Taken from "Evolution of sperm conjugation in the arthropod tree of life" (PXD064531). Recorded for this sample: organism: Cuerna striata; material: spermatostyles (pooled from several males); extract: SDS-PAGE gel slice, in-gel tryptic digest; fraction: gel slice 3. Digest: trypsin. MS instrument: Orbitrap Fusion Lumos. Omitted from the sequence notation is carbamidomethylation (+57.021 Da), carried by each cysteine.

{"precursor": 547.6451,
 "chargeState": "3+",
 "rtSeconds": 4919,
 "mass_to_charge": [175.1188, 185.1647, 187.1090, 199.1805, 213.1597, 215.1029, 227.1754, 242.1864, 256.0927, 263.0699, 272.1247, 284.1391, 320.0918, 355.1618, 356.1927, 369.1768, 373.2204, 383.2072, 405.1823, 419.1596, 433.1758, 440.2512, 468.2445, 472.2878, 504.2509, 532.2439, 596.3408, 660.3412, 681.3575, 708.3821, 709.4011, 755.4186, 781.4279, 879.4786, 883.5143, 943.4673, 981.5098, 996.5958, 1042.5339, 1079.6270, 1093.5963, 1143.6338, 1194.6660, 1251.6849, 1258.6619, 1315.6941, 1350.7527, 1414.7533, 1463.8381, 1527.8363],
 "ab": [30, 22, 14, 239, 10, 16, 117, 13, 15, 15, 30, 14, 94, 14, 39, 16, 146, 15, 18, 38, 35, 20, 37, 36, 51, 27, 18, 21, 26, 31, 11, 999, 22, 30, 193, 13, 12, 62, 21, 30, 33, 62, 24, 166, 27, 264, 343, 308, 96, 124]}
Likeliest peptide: ILVGDM[Oxidation]LKPWVPTR
Confidence in the match: confident
Chemical formula: C76H125N19O19S; Monoisotopic mass: 1639.9120 Da; Mass error: +0.9 ppm; Bonds covered: 11 of 13; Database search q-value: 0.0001; Protein match: NADH dehydrogenase [ubiquinone] 1 subunit C2 (g.12999, A0A1B6FQZ5); Measured neutral mass: 1639.913 Da; Order not shown by the fragments: P9-W10, P12-T13
Matched peaks:
y1: 175.1188
internal LV-CO: 185.1647
a2: 199.1805
internal LV: 213.1597
b2: 227.1754
internal LK: 242.1864
internal DM[Oxidation]: 263.0699
internal VGD: 272.1247
internal PW: 284.1391
internal GDM[Oxidation]: 320.0918
y3-NH3: 356.1927
y3: 373.2204
internal PWV: 383.2072
internal VGDM[Oxidation]: 419.1596
internal GDM[Oxidation]L: 433.1758
y4: 472.2878
internal DM[Oxidation]LK: 504.2509
y6: 755.4186
y7: 883.5143
y8: 996.5958
y9: 1143.6338
y10-CH4SO: 1194.6660
b11-NH3: 1251.6849
y10: 1258.6619
y11: 1315.6941
y12-CH4SO: 1350.7527
y12: 1414.7533
y13-CH4SO: 1463.8381
y13: 1527.8363